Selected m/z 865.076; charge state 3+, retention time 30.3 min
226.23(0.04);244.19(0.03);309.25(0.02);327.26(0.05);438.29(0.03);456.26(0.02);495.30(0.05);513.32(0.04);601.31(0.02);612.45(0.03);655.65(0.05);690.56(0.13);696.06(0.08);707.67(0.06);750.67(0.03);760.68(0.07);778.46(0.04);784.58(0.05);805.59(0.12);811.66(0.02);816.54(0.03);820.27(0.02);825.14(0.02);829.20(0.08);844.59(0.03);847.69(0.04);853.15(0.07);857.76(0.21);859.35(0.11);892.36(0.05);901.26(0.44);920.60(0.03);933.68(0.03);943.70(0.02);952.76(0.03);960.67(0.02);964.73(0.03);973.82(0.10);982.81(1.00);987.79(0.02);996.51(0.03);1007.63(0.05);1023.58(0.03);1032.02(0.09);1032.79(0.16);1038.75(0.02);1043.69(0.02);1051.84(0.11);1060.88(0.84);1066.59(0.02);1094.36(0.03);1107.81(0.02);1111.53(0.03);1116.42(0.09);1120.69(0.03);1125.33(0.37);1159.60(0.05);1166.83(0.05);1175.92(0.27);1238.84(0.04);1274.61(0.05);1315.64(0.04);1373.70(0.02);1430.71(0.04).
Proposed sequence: ENTEGVYSGHENRLSDDLSTLTR
Match confidence: 99%
PTMs: none; Theoretical neutral mass: 2592.2052 Da; Matched intensity: 71%; Neutral mass: 2592.206 Da
Fragment ions:
226.23(0.04) n/a;244.19(0.03) b2;309.25(0.02) n/a;327.26(0.05) n/a;438.29(0.03) n/a;456.26(0.02) b4-H2O;495.30(0.05) n/a;513.32(0.04) n/a;601.31(0.02) n/a;612.45(0.03) n/a;655.65(0.05) n/a;690.56(0.13) y6;696.06(0.08) y12^2;707.67(0.06) n/a;750.67(0.03) n/a;760.68(0.07) y13^2;778.46(0.04) n/a;784.58(0.05) n/a;805.59(0.12) y7;811.66(0.02) n/a;816.54(0.03) n/a;820.27(0.02) n/a;825.14(0.02) n/a;829.20(0.08) n/a;844.59(0.03) n/a;847.69(0.04) n/a;853.15(0.07) n/a;857.76(0.21) y15^2;859.35(0.11) precursor-H2O^3;892.36(0.05) n/a;901.26(0.44) y16^2;920.60(0.03) y8;933.68(0.03) n/a;943.70(0.02) n/a;952.76(0.03) n/a;960.67(0.02) n/a;964.73(0.03) n/a;973.82(0.10) y17-H2O^2 or y17-NH3^2;982.81(1.00) y17^2;987.79(0.02) n/a;996.51(0.03) n/a;1007.63(0.05) y9;1023.58(0.03) n/a;1032.02(0.09) y18^2;1032.79(0.16) n/a;1038.75(0.02) n/a;1043.69(0.02) n/a;1051.84(0.11) n/a;1060.88(0.84) y19^2;1066.59(0.02) n/a;1094.36(0.03) n/a;1107.81(0.02) n/a;1111.53(0.03) n/a;1116.42(0.09) y20-H2O^2 or y20-NH3^2;1120.69(0.03) y10;1125.33(0.37) y20^2;1159.60(0.05) b21^2;1166.83(0.05) n/a;1175.92(0.27) y21^2;1238.84(0.04) n/a;1274.61(0.05) n/a;1315.64(0.04) n/a;1373.70(0.02) n/a;1430.71(0.04) n/a.

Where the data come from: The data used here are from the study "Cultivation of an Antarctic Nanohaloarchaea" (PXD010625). Recorded for this sample: run type: fraction series; organism: Candidatus Nanohaloarchaeum antarcticus with Halorubrum lacusprofundi (enrichment co-culture); material: cells (whole cell protein extract); extract: SDS-PAGE gel slice, in-gel trypsin digest; fraction: gel slice below 52 kDa. Digestion: trypsin. The mass spectrometer used for acquisition was Orbitrap Fusion Lumos. Fragment m/z values are accurate only to about 0.5.